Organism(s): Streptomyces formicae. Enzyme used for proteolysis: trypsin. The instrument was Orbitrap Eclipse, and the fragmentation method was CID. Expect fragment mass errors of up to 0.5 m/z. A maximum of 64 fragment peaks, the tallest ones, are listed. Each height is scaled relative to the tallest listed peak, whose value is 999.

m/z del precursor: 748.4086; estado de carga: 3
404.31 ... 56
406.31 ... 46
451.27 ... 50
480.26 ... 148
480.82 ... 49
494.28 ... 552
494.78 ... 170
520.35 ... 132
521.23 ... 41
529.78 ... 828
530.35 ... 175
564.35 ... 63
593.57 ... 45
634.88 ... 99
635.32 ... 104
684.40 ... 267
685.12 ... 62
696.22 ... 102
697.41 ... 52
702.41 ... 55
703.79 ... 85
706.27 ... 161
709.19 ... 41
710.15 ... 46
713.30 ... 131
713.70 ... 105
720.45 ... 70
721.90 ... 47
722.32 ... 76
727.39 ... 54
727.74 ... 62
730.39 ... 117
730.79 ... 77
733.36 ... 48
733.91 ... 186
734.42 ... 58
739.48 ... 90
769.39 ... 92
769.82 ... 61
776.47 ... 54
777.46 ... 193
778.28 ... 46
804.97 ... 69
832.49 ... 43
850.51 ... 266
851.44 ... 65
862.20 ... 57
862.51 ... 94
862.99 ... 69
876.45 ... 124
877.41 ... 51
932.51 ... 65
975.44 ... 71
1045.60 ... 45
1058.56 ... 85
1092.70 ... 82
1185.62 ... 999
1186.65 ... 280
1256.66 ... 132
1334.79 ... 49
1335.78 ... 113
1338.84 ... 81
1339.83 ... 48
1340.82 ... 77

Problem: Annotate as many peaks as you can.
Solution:
m/z 520.35: y5
m/z 635.32: y6
m/z 706.27: y7
m/z 777.46: y8
m/z 876.45: y9
m/z 975.44: y10
m/z 1185.62: y12
m/z 593.57: y12^2+
m/z 1256.66: y13
m/z 406.31: b1
m/z 850.51: b5
m/z 494.28: b6^2+
m/z 1058.56: b7
m/z 529.78: b7^2+
m/z 634.88: b9^2+
m/z 684.40: b10^2+
m/z 733.91: b11^2+
m/z 769.39: b12^2+
m/z 804.97: b13^2+
m/z 862.51: b14^2+
m/z 832.49: b5-18
m/z 521.23: y5 iso1
m/z 778.28: y8 iso1
m/z 851.44: b5 iso1
m/z 877.41: y9 iso1
m/z 1186.65: y12 iso1

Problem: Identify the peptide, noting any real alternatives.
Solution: [TMTpro]-TPVTFHAPLVVAADGNSSR (prob. 0.99)

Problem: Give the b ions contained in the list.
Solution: b1, b5, b6, b7, b9, b10, b11, b12, b13 and b14.

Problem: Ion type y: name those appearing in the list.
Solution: y5, y6, y7, y8, y9, y10, y12 and y13.